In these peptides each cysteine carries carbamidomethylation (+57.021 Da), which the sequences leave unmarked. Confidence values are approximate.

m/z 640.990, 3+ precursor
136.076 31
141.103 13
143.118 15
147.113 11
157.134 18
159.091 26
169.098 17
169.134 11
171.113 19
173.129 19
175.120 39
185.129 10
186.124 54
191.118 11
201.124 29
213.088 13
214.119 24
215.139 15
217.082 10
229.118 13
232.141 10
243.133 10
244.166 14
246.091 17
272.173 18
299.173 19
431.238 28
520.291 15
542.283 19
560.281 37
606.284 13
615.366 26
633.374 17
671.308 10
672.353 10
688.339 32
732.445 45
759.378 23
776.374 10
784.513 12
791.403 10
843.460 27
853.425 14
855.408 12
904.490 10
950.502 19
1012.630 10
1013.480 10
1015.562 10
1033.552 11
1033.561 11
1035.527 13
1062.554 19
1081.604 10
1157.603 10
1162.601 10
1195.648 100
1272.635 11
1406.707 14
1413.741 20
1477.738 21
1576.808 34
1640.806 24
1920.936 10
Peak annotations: 175.120 (y1 +R), 232.141 (y2 +G), 431.238 (y4 +AQ), 560.281 (y5 +E), 688.339 (y6 +Q), 759.378 (y7 +A), 520.291 (b5), 633.374 (b6 +L), 732.445 (b7 +V), 1033.552 (b9 +WD), 1162.601 (b10 +E), 671.308 (y6-17), 615.366 (b6-18), 169.134 (a2), 159.091 (imm(W))
Assignment: (+26.02)-LGVHSLVWDEAQEAQGR
P(correct): 55%
Close rivals: anything else (45%)
Observed mass: 1919.948 Da

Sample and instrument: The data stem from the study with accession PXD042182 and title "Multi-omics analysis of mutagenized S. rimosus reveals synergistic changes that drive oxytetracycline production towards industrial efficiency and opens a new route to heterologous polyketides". This one is from Streptomyces rimosus subsp. rimosus. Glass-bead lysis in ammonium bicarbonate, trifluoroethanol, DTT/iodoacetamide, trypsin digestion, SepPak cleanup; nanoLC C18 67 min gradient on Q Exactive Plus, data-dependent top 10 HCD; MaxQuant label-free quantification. Experimental condition: material: cells. enzyme=trypsin. These are deconvoluted peaks, so an ion of higher charge, the precursor included, can appear at its 1+ m/z.